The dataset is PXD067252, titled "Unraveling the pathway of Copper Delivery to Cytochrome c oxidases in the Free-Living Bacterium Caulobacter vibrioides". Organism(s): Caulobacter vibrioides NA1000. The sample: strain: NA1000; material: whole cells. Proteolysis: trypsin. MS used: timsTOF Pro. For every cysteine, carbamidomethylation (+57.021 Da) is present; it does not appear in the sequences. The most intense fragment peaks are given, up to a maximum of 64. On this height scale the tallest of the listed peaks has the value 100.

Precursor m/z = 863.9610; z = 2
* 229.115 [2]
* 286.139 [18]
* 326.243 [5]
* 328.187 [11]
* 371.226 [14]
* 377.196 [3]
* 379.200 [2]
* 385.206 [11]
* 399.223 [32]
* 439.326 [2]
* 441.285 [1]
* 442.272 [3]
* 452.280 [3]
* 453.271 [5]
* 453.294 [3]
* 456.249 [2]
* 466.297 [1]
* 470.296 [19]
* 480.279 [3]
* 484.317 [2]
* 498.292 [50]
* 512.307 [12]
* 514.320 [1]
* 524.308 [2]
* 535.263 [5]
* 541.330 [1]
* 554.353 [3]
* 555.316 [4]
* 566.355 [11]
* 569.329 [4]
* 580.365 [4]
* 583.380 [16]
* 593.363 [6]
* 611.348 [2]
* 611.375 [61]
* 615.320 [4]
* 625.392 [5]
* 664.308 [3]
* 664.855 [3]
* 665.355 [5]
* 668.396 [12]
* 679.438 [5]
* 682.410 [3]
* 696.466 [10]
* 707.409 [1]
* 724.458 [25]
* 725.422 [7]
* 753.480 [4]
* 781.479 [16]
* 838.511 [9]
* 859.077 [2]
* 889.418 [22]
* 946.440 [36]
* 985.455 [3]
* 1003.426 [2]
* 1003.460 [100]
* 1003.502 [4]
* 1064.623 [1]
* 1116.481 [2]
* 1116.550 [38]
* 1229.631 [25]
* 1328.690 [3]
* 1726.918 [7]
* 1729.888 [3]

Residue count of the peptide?
Number of residues: 17.

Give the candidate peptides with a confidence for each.
1) GLDIVIIGGPQESAMAR [99%]

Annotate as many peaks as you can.
| m/z | ion |
|---|---|
| 286.139 | b3 |
| 326.243 | int(IVI) |
| 328.187 | int(DIV) |
| 371.226 | a4 |
| 377.196 | y3 |
| 399.223 | b4 |
| 439.326 | int(IVII) |
| 470.296 | a5 |
| 480.279 | b5-H2O |
| 498.292 | b5 |
| 535.263 | y5 |
| 583.380 | a6 |
| 593.363 | b6-H2O |
| 611.375 | b6 |
| 615.320 | y12²⁺ |
| 664.308 | y6 |
| 664.855 | y13²⁺ |
| 665.355 | y13²⁺ isotope |
| 696.466 | a7 |
| 724.458 | b7 |
| 781.479 | b8 |
| 838.511 | b9 |
| 889.418 | y8 |
| 946.440 | y9 |
| 985.455 | y10-H2O |
| 1003.460 | y10 |
| 1116.550 | y11 |
| 1229.631 | y12 |
| 1328.690 | y13 |
| 1726.918 | precursor |

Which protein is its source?
ADP-heptose--LPS heptosyltransferase (CCNA_01103, A0A0H3C7B3), residues 213 to 229.

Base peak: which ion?
What appears at m/z 1003.460 is y10, namely the last 10 residues (GGPQESAMAR), charge 1+.

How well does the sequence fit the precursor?
Referenced to the computed m/z of 863.9615, the error is -0.5 ppm.

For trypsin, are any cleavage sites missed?
None.